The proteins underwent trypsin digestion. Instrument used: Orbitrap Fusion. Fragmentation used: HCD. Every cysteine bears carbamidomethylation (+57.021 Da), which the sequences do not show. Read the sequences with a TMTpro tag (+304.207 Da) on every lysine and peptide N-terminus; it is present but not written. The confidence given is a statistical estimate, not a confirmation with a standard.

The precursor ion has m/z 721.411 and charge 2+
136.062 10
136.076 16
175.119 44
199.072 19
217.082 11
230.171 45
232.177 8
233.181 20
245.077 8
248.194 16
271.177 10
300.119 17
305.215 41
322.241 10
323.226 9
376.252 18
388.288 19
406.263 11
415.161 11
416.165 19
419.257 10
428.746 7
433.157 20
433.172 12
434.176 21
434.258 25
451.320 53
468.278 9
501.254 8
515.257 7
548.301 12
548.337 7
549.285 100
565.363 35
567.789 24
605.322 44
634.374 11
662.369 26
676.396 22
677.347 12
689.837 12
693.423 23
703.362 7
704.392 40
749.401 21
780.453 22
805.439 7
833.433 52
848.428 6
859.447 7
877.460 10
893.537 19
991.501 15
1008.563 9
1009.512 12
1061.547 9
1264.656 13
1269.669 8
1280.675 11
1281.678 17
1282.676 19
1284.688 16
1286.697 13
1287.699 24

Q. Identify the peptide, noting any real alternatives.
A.
1) EDISQNK - 99%

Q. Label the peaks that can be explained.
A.
intact tag: 305.215
a1: 406.263
b1: 434.258
y1: 451.320
y2-NH3: 548.337
b2: 549.285
y2: 565.363
a3: 634.374
b3: 662.369
y3-NH3: 676.396
y3: 693.423
b4: 749.401
y4: 780.453
b5-H2O: 859.447
b5: 877.460
y5: 893.537
b6: 991.501
y6: 1008.563

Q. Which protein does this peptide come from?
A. Oxysterol-binding protein (Osbpl8, A0A0G2JXN8), residues 100 to 106 (other genes whose proteins hold it: 1).

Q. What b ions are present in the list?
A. b1, b2, b3, b4, b5 and b6.

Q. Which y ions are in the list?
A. y1, y2, y3, y4, y5 and y6.

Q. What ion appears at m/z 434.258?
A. Identity of m/z 434.258: b1 - the first residue (E), charge 1+.